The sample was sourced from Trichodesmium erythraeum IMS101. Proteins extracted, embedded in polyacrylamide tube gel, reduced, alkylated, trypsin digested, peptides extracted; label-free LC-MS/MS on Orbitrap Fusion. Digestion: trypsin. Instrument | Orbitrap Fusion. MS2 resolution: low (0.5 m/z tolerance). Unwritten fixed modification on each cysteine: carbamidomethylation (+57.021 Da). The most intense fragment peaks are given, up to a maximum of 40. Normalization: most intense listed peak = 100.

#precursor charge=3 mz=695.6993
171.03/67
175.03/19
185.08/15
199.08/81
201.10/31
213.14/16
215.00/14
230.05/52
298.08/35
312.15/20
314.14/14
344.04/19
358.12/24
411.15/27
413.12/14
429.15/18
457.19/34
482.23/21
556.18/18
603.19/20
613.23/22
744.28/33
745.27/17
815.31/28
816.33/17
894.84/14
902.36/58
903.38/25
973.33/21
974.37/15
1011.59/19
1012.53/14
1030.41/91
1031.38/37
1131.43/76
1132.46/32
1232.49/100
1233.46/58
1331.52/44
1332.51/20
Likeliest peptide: VVVLEDVVTTGASAMMAVHR
Estimated confidence: 0.99
Not ruled out: -
PTMs: none | Formula: C89H153N25O28S2 | Error: +0.1 ppm | Explained intensity: 77% | Bonds covered: 15 of 19 | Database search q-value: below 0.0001 | Source protein: Orotate phosphoribosyltransferase (pyrE, Q112A1) | Neutral mass: 2084.076 Da | Order not shown by the fragments: L4-V7
What each peak is: {"y1": 175.03, "y2": 312.15, "y3": 411.15, "y4": 482.23, "y5": 613.23, "y6": 744.28, "y7": 815.31, "y8": 902.36, "y9": 973.33, "y10": 1030.41, "y10(3+)": 344.04, "y11": 1131.43, "y12": 1232.49, "y13": 1331.52, "y17(2+)": 894.84, "b2": 199.08, "b3": 298.08, "a2": 171.03, "y6 iso1": 745.27, "y7 iso1": 816.33, "y8 iso1": 903.38, "y9 iso1": 974.37, "y10 iso1": 1031.38, "y11 iso1": 1132.46, "y12 iso1": 1233.46, "y13 iso1": 1332.51}